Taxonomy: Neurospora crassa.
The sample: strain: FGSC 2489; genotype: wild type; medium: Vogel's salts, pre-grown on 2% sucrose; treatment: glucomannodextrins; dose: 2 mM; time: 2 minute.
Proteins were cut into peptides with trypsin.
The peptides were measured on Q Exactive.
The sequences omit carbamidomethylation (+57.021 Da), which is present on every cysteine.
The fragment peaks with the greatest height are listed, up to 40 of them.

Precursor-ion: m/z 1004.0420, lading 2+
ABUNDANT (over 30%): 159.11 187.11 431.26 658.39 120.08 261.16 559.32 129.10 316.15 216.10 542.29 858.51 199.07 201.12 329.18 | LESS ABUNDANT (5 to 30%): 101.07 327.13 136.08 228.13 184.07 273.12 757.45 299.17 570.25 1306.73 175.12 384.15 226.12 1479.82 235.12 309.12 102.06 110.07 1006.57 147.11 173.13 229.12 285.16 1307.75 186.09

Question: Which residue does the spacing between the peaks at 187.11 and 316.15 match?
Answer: They sit 129.04 apart, and that matches glutamate (E) (residue mass 129.04).

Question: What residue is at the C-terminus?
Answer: K = lysine.

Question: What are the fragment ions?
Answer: {"Q immonium": 101.07, "E immonium": 102.06, "F immonium": 120.08, "y1-H2O": 129.10, "y1": 147.11, "a2": 159.11, "internal LS-CO": 173.13, "internal QG": 186.09, "b2": 187.11, "internal LS": 201.12, "internal SQ": 216.10, "internal VQ": 228.13, "internal VE": 229.12, "y2": 261.16, "internal SQG": 273.12, "internal VQG": 285.16, "internal QGL": 299.17, "b3": 316.15, "y4": 431.26, "y5-NH3": 542.29, "y5": 559.32, "b6-H2O": 570.25, "y6": 658.39, "y7": 757.45, "y8": 858.51, "y12": 1306.73}

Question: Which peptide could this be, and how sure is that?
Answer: SVESQGLSTLFTVVQGLNK
ID confidence: almost certain
Competing matches: nothing close

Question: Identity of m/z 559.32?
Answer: m/z 559.32 corresponds to y5, i.e. the last 5 residues (QGLNK), charge 1+.